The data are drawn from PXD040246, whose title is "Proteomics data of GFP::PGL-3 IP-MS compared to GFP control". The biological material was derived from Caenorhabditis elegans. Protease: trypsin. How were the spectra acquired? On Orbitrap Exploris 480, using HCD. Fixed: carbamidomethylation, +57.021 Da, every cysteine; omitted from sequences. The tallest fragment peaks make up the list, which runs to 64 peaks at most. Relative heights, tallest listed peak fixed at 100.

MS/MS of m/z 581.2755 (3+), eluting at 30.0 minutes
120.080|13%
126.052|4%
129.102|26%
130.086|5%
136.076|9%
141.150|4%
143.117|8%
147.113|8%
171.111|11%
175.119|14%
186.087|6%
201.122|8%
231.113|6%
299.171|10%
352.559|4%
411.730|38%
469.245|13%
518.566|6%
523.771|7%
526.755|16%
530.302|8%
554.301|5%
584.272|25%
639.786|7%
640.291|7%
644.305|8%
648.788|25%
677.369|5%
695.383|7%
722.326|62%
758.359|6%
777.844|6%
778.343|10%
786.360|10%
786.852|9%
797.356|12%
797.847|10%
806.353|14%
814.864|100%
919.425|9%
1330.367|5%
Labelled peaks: 120.080 [imm(F)] | 136.076 [imm(Y)] | 143.117 [a2] | 171.111 [b2] | 175.119 [y1] | 186.087 [internal GQ] | 299.171 [b3] | 411.730 [y6 2+] | 469.245 [y7 2+] | 526.755 [y8 2+] | 584.272 [y9 2+] | 639.786 [y10-H2O 2+] | 640.291 [y10-H2O 2+ iso1] | 648.788 [y10 2+] | 722.326 [y11 2+] | 777.844 [y12-NH3 2+] | 778.343 [y12-NH3 2+ iso1] | 786.360 [y12 2+] | 806.353 [y13-NH3 2+] | 814.864 [y13 2+]
Putative peptide: IGQFEDDDYRSQLR (99%)
Modifications: none
Molecular formula: C74H112N22O27
Share of listed intensity explained: 71%
Backbone bonds with an ion: 9 of 13
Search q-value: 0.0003
Protein: DNA mismatch repair protein (msh-6, Q9N3T8)
Observed mass: 1740.805 Da
Residues whose order the peaks leave open: Y9-L13